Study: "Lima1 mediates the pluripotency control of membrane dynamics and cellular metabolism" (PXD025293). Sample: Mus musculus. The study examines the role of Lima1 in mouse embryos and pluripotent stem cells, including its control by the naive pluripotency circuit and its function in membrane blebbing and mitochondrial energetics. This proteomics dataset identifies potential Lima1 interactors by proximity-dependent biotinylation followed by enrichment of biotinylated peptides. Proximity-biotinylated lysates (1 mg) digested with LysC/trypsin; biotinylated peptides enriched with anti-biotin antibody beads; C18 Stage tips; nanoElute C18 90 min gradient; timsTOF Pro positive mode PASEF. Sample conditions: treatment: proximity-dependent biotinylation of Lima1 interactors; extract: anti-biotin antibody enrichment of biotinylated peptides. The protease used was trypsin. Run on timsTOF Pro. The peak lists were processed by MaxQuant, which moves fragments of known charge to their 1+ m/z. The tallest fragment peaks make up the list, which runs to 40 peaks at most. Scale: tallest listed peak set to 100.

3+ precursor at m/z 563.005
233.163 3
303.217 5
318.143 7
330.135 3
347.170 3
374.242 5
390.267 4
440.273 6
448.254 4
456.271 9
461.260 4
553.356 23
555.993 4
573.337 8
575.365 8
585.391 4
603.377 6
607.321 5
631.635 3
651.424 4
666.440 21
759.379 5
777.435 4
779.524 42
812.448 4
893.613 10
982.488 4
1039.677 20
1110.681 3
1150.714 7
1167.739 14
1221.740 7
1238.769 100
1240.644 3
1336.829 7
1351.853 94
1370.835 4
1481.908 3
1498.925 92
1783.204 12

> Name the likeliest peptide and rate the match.
STFLAQFLLILHRK [confident]

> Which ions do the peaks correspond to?
303.217  y2+
318.143  b3-H2O+
347.170  internal AQF
374.242  internal FLL
390.267  y6++
440.273  y3+
553.356  y4+
666.440  y5+
779.524  y6+
1039.677  y8+
1150.714  y9-NH3+
1167.739  y9+
1221.740  y10-NH3+
1238.769  y10+
1351.853  y11+
1481.908  y12-NH3+
1498.925  y12+

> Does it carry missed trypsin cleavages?
The chain stayed uncut after R13, which makes 1.